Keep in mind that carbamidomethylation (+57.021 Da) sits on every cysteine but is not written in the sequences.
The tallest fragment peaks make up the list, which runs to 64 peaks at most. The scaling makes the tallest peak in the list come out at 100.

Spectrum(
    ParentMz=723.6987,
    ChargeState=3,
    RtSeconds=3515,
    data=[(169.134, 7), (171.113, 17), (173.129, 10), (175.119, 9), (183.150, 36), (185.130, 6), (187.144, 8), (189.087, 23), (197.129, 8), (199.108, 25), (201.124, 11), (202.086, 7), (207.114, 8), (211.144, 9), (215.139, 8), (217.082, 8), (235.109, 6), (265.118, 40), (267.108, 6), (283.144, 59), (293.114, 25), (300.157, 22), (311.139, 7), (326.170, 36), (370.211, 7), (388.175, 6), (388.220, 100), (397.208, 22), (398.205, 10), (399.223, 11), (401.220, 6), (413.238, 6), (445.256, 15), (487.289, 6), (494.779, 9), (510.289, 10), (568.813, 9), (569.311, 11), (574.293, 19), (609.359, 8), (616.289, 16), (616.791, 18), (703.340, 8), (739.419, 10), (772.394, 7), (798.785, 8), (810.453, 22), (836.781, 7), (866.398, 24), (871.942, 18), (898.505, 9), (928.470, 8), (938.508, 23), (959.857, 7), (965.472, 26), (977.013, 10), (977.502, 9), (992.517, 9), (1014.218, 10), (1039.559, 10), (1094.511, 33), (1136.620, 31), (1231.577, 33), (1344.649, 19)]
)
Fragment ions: y1 +R 175.119, y5 445.256, y6 +E 574.293, y7 +E 703.340, y8 +Y 866.398, y9 +V 965.472, y10 +E 1094.511, y11 +H 1231.577, y11^2 616.289, y12 +I 1344.649, y16^2 871.942, y17^2 +L 928.470, y18^2 +P 977.013, b2 +DT 217.082, b9 938.508, a2 189.087, LDA internal 300.157, PLD internal 326.170, PLDA internal 397.208, DAIV internal 399.223, LDAI internal 413.238, PLDAI internal 510.289, PLDAIV internal 609.359, y11^2 M+1 616.791
ID: DTPLDAIVIHEVYEEGAAAR - very high
Mods: none
Molecular formula: C95H149N25O33
Calculated monoisotopic mass: 2168.0750 Da
Precursor mass error: -0.3 ppm
Bond coverage: 12 of 19
Protein match: InaD-like protein (Patj, Q63ZW7)
Observed mass: 2168.074 Da

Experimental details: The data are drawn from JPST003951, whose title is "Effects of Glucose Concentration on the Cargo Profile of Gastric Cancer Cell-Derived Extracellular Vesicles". Derived from Mus musculus. Conditions of this sample: strain: GAN-KP gastric cancer cells; material: extracellular vesicles from conditioned medium. Protease: trypsin. Instrument | Q Exactive.